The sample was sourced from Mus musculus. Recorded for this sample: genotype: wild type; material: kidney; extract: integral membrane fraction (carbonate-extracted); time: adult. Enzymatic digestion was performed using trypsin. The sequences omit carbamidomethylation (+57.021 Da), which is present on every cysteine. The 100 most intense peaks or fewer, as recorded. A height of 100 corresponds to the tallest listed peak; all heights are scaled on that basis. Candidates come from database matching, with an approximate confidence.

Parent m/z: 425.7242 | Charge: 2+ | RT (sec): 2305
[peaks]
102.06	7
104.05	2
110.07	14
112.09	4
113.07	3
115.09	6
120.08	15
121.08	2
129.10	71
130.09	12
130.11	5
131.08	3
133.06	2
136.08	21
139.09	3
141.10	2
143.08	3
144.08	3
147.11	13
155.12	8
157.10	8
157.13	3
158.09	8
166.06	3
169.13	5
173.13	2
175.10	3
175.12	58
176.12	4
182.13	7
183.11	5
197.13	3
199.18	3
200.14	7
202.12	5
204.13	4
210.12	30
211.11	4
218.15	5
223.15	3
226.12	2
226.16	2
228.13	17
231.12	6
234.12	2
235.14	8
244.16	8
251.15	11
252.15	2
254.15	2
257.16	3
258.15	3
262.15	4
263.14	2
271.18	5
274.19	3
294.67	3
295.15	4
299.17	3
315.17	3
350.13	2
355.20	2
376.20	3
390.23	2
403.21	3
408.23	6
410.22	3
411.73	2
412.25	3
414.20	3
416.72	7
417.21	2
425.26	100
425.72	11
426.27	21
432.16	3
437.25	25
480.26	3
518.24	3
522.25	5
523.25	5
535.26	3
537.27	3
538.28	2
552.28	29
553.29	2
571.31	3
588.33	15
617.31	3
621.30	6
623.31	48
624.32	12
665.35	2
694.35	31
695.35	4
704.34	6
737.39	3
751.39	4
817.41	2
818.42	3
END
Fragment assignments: 175.12 [y1] | 274.19 [y2] | 437.25 [y3] | 552.28 [y4] | 623.31 [y5] | 694.35 [y6] | 157.10 [b1] | 228.13 [b2] | 299.17 [b3] | 414.20 [b4] | 158.09 [y1-NH3] | 257.16 [y2-NH3] | 535.26 [y4-NH3] | 210.12 [b2-H2O] | 211.11 [b2-NH3] | 129.10 [a1] | 200.14 [a2] | 271.18 [a3] | 416.72 [precursor-H2O²⁺] | 417.21 [precursor-NH3²⁺] | 425.72 [precursor²⁺] | 115.09 [int. AA-CO] | 143.08 [int. AA] | 235.14 [int. YV-CO] | 263.14 [int. YV] | 350.13 [int. ADY] | 112.09 [imm R-NH3] | 136.08 [imm Y] | 130.11 [a1 13C] | 176.12 [y1 13C] | 624.32 [y5 13C] | 695.35 [y6 13C]
Suggested sequence: [Formyl]-KAADYVR (confidence 80%); or K[Formyl]AADYVR (confidence 10%)
The doubt is over which residue is modified.
From protein: Mitochondrial pyruvate carrier 1 (Mpc1, P63030); Location: 8-14; Taxon: Mus musculus; Measured neutral mass: 849.434 Da